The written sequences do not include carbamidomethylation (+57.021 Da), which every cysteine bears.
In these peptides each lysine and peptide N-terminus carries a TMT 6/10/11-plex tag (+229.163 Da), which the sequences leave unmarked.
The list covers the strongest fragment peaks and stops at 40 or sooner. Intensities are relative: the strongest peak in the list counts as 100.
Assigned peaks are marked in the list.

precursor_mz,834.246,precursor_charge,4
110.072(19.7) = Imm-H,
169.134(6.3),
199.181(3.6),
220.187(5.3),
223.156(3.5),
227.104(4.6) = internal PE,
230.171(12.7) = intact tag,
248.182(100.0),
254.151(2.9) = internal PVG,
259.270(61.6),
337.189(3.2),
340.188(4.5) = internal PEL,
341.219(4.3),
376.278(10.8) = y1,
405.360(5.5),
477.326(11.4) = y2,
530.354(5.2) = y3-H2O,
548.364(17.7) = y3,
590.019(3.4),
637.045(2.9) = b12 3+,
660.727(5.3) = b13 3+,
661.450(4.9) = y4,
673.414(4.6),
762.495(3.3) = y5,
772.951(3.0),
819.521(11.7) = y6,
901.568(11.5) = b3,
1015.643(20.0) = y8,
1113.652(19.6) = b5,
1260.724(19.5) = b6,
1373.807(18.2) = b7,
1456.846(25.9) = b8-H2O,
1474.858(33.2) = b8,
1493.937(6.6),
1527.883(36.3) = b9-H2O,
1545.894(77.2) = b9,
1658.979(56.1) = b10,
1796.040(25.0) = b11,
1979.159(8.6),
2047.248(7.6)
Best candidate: KWQPDFITALHIAPELPVGTIATK
Confidence in the match: 0.99
Calculated mass: 3332.9469 Da
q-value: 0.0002
Protein match: N-acetyldiaminopimelate deacetylase (ykuR, O34916)
Location: 144-167
Measured neutral mass: 3332.955 Da
Order not fixed by the main ion series: K1-Q3, P4-D5, P14-L16, P17-V18

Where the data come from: The analysed material came from Bacillus subtilis PY79. The proteins were cleaved with trypsin. Acquisition was done on Orbitrap Fusion.